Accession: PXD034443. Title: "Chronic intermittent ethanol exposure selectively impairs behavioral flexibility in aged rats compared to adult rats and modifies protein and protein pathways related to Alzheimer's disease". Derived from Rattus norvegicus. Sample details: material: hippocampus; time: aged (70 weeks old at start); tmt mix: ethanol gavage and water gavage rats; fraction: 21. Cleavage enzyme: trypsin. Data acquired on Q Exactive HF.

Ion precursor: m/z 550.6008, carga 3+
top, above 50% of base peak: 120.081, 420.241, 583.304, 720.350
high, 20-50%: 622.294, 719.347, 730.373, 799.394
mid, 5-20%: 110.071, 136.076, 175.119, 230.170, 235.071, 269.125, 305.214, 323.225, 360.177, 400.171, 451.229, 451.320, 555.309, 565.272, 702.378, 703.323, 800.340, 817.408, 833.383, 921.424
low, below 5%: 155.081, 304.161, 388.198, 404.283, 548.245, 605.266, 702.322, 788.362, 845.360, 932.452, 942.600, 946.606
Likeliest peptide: (+304.21)-DYFSNPGNFER (0.99)
Elemental formula: C68[13C]7H105N17[15N]2O23
Monoisotopic mass: 1648.7806 Da
Precursor error: -0.0 ppm
Explained intensity: 77%
Cleavages seen: 10 of 10
Organism: Rattus norvegicus
Order not shown by the fragments: none
Fragment ions:
* 120.08 = immonium F
* 136.08 = immonium Y
* 155.08 = PG internal
* 175.12 = y1
* 269.13 = NPG internal
* 304.16 = y2
* 305.21 = cleaved tag
* 360.18 = y6(2+)
* 420.24 = b1
* 451.23 = y3
* 548.25 = y4-NH3
* 555.31 = a2
* 565.27 = y4
* 583.30 = b2
* 605.27 = y5-NH3
* 622.29 = y5
* 702.32 = y6-NH3
* 702.38 = a3
* 719.35 = y6
* 730.37 = b3
* 799.39 = b4-H2O
* 817.41 = b4
* 833.38 = y7